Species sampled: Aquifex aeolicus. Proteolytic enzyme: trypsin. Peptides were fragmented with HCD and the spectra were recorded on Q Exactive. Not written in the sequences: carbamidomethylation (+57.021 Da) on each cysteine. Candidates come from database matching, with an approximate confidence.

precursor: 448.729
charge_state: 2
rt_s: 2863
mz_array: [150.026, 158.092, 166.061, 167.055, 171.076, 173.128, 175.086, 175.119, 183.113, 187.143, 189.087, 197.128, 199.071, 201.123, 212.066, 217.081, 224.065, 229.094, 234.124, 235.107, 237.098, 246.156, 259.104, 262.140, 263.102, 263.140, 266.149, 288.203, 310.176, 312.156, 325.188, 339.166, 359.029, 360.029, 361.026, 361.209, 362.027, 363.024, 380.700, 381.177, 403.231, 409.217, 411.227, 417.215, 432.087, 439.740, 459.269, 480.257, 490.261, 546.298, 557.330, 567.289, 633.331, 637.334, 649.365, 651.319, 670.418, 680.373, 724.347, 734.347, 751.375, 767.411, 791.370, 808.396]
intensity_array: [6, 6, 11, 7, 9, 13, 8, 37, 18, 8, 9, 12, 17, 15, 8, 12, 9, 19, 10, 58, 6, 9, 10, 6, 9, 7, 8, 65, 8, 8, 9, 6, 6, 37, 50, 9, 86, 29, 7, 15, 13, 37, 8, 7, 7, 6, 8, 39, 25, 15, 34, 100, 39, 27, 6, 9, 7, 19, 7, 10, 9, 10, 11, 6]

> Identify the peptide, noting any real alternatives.
ESLSAYAR (confidence 99%)

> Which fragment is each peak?
y1-NH3+ 158.092; y1+ 175.119; a2+ 189.087; b2-H2O+ 199.071; b2+ 217.081; y2+ 246.156; b3-H2O+ 312.156; y3+ 409.217; y4+ 480.257; y5+ 567.289; y6+ 680.373; y7+ 767.411